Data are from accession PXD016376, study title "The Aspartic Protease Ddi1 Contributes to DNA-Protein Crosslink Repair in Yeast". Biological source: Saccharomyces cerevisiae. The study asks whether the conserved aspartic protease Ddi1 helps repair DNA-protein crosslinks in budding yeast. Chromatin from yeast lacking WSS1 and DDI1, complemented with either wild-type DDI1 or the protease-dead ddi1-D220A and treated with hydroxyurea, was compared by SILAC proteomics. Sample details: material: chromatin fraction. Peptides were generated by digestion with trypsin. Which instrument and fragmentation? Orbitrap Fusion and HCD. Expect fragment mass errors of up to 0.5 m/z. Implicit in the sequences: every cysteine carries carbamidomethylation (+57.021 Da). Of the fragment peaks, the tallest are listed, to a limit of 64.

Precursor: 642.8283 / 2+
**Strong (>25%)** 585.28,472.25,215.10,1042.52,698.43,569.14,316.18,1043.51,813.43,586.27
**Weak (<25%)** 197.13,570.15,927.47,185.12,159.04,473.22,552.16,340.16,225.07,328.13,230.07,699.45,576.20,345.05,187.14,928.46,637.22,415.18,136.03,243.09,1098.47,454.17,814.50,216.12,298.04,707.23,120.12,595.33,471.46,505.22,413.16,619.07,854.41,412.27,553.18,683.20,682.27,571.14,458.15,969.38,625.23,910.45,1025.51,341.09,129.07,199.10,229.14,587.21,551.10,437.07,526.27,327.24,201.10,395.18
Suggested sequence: ELDNDILGVMR(+10) [firm]
Modifications: a heavy SILAC label on R11 | Chemical formula: C47[13C]6H91N11[15N]4O19S | Error: +0.1 ppm | Explained intensity: 63% | Bonds covered: 8 of 10 | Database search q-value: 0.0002 | Protein's organism: Saccharomyces cerevisiae
Assignments: 185.12: y1 | 316.18: y2 | 415.18: y3 | 472.25: y4 | 585.28: y5 | 698.43: y6 | 927.47: y8 | 1042.52: y9 | 243.09: b2 | 587.21: b5 | 969.38: b9 | 910.45: y8-NH3 | 1025.51: y9-NH3 | 225.07: b2-H2O | 340.16: b3-H2O | 454.17: b4-H2O | 682.27: b6-H2O | 683.20: b6-NH3 | 215.10: a2 | 813.43: y7 or b7 | 473.22: y4 iso1 | 586.27: y5 iso1 | 699.45: y6 iso1 | 928.46: y8 iso1 | 1043.51: y9 iso1